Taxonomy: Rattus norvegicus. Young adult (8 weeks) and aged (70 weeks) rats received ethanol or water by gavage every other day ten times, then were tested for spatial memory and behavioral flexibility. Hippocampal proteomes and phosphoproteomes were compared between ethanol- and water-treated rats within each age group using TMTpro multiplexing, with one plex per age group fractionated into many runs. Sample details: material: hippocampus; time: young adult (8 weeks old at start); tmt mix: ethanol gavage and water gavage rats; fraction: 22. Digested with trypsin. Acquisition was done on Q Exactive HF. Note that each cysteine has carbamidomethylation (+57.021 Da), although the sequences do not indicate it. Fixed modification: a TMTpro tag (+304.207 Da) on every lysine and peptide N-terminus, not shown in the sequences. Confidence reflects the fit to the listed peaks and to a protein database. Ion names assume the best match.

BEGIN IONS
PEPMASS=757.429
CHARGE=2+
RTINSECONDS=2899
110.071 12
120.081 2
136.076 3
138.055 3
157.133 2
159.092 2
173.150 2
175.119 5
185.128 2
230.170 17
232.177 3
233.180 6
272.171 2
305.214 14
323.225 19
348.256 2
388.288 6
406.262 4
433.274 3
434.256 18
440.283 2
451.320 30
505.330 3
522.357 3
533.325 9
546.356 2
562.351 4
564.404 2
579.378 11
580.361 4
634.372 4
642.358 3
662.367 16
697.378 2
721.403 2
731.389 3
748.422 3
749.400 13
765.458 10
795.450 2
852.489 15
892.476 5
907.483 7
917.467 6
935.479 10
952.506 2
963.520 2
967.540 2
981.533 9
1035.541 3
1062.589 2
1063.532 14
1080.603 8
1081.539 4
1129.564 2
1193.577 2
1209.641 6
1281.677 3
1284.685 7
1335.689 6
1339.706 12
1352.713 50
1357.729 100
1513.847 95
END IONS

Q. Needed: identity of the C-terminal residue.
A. Lysine (K)

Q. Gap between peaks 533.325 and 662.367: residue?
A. Peak-to-peak difference 129.042; matches glutamate (E), residue mass 129.043.

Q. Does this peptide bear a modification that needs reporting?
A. No, none.

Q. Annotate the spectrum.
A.
y1 +K 451.320
y2 +Q 579.378
y3 +W 765.458
y4 +S 852.489
y5 +E 981.533
y6 +V 1080.603
b1 +E 434.256
b2 +V 533.325
b3 +E 662.367
b4 +S 749.400
b5 +W 935.479
b6 +Q 1063.532
y2-NH3 562.351
y5-H2O 963.520
y6-H2O 1062.589
b4-H2O 731.389
b5-H2O 917.467
a1 406.262
a2 505.330
a3 634.372
a4 721.403
a5 907.483
a6 1035.541
precursor-H2O++ 748.422
precursor 1513.847
W immonium 159.092
intact tag 305.214

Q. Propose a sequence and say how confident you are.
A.
- EVESWQK	99%